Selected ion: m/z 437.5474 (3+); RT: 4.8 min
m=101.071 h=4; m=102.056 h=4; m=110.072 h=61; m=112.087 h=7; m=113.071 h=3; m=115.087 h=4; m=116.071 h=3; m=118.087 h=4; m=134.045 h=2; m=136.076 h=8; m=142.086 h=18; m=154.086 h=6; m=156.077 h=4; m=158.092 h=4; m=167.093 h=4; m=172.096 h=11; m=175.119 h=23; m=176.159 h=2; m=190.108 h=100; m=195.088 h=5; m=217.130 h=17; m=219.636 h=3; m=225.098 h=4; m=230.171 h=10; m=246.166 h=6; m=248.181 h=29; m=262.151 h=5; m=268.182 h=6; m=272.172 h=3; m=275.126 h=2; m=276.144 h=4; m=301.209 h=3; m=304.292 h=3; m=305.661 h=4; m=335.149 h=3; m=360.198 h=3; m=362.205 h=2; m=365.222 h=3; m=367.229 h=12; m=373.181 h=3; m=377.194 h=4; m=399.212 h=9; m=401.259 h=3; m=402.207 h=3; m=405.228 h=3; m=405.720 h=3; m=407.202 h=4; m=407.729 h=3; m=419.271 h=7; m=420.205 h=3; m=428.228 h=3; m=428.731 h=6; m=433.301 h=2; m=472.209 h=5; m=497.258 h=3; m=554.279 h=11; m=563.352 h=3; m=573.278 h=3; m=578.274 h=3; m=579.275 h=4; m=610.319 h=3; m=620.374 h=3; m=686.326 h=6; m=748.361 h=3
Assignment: (tmt)-AHGDTQHC(cam)R (very likely, 95%)
Mods: a TMT 6/10/11-plex tag on the N-terminus and carbamidomethylation on C8; Chemical formula: C49[13C]4H84N19[15N]O17S; Precursor error: +4.2 ppm; Explained intensity: 26%; Bonds covered: 6 of 8; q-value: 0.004; Protein's organism: Rattus norvegicus; Observed mass: 1309.620 Da
Peak assignments:
175.119	y1
335.149	y2
472.209	y3
301.209	b1
219.636	b2²⁺
610.319	b4
305.661	b4²⁺
158.092	y1-NH3
101.071	immonium Q
110.072	immonium H
112.087	immonium R-NH3
230.171	tag ion

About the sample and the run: Organism: Rattus norvegicus. Experimental condition: material: adenohypophysis; multiplexed conditions: negative control and GnRH (gonadorelin) treated. Proteins were subjected to digestion with trypsin. Precursors were fragmented using HCD; instrument: Q Exactive HF.